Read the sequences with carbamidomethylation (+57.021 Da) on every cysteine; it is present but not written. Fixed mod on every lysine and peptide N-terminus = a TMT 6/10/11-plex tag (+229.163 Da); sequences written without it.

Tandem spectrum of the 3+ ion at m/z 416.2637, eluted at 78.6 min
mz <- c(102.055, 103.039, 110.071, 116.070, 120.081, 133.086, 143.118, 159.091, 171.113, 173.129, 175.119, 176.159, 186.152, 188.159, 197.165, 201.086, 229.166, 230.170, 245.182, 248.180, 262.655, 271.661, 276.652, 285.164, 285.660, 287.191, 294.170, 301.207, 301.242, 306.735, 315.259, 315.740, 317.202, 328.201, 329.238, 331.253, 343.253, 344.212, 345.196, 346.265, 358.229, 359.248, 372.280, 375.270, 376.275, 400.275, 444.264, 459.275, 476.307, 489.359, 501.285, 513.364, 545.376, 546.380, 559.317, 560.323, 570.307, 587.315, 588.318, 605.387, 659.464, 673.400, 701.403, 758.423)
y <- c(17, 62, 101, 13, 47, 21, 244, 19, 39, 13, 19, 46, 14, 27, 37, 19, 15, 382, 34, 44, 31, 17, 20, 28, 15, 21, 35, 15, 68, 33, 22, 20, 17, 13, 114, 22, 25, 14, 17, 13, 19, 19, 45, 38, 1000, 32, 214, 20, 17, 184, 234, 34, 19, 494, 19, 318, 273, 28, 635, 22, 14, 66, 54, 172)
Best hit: VDGSLGLK
Confidence: firm
PTMs: only the fixed ones | Elemental formula: C50[13C]8H101N11[15N]2O16 | Calculated monoisotopic mass: 1245.7698 Da | Precursor mass error: -0.4 ppm | Share of listed intensity explained: 78% | Cleavages seen: 7 of 7 | Order not shown by the fragments: none
Annotation: y1 (376.28), y2 (489.36), y2++ (245.18), y3 (546.38), y4 (659.46), b1 (329.24), b2 (444.26), b3 (501.29), b4 (588.32), b5 (701.40), b6 (758.42), y1-NH3 (359.25), b4-H2O (570.31), a1 (301.24), a4 (560.32), internal LG-CO (143.12), internal LG (171.11), intact tag (230.17)

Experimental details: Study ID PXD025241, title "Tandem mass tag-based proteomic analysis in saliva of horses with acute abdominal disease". Organism(s): Equus caballus. Experimental condition: material: saliva; mixed conditions: acute abdominal disease and healthy horses with pooled internal standard. Cleavage enzyme: trypsin. Data acquired on Q Exactive Plus.